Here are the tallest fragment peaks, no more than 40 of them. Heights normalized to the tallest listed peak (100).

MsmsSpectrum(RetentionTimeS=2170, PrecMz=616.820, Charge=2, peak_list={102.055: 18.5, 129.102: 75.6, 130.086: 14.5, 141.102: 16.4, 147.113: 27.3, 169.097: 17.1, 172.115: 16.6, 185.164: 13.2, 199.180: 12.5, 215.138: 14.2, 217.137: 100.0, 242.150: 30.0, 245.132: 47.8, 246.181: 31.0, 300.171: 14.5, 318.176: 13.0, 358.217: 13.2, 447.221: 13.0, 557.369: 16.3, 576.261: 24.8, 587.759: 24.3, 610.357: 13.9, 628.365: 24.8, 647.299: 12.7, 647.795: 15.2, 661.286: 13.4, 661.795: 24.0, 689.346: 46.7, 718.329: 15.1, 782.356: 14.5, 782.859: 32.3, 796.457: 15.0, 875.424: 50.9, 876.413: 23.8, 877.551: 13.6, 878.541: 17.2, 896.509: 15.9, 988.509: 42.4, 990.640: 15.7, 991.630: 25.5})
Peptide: MILWLEENGK [99%]
Modified residues: none
Calculated mass: 1231.6271 Da
Share of listed intensity explained: 49%
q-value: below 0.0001
Protein: Leucine--tRNA ligase (leuS, B2UM29)
Residues: 432-441
Taxon: Akkermansia muciniphila
Order taken from the database: M1-I2, N8-G9
Fragment annotation:
m/z 147.11: y1
m/z 318.18: y3
m/z 447.22: y4
m/z 576.26: y5
m/z 689.35: y6
m/z 875.42: y7
m/z 988.51: y8
m/z 245.13: b2
m/z 358.22: b3
m/z 129.10: y1-H2O
m/z 130.09: y1-NH3
m/z 217.14: a2
m/z 102.06: E immonium

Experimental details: The sample originates from Akkermansia muciniphila ATCC BAA-835. The sample: strain: MucT (ATCC BAA-835); material: cells; medium: basal medium; treatment: vehicle control; time: 12 h. The proteins had been digested by trypsin. Instrument: Orbitrap Exploris 480, HCD.